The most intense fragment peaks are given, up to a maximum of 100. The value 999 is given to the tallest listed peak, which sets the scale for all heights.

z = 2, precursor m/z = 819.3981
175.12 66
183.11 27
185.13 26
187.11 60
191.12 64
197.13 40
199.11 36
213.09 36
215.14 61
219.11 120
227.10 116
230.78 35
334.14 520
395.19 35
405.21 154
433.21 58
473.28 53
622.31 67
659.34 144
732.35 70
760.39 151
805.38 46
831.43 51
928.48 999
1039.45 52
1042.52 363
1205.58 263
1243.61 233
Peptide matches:
1. FADVYNPATGEVQAR (very high, 99%)
PTMs: none | Formula: C72H108N20O24 | Mass error: -1.8 ppm | Explained intensity: 76% | Backbone bonds with an ion: 10 of 14 | Precursor neutral mass: 1636.782 Da | Order taken from the database: F1-A2, G10-E11, V12-A14
Peak labels: 175.12 [y1] | 473.28 [y4] | 659.34 [y6] | 760.39 [y7] | 831.43 [y8] | 928.48 [y9] | 1042.52 [y10] | 1205.58 [y11] | 219.11 [b2] | 334.14 [b3] | 433.21 [b4] | 191.12 [a2] | 405.21 [a4]

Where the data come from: The peptides come from proteins digested with trypsin. Note that the instrument was Q Exactive.